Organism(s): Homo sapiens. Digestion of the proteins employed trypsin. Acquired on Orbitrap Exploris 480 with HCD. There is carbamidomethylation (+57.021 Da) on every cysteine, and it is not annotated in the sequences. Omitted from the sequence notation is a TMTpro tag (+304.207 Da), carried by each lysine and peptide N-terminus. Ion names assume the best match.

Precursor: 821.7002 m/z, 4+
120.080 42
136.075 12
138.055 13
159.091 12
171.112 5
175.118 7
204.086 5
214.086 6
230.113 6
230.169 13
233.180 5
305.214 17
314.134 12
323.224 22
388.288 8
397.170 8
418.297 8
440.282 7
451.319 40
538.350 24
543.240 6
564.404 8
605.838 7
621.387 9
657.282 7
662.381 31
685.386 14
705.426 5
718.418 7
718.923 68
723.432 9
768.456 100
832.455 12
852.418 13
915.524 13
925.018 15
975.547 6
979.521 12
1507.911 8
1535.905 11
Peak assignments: y1 (451.319), y2 (538.350), y3 (685.386), y4 (832.455), y5 (979.521), b7++ (605.838), b8++ (662.381), b9++ (718.923), b10 (1535.905), b10++ (768.456), b13++ (925.018), b14++ (975.547), y3-CH4SO (621.387), y5-CH4SO (915.524), a10 (1507.911), internal-TQ (230.113), internal-PTD (314.134), internal-PTDTQ (543.240), internal-PTDTQN (657.282), immonium F (120.080), cleaved tag (305.214)
Ranking: {"FNRPFLMIIVPTDTQNIFFM[+15.9949]SK": 0.99}
Monoisotopic mass: 3282.7794 Da | Backbone bonds with an ion: 11 of 21 | Source protein: Alpha-1-antichymotrypsin (SERPINA3, P01011) | Residues: 395-416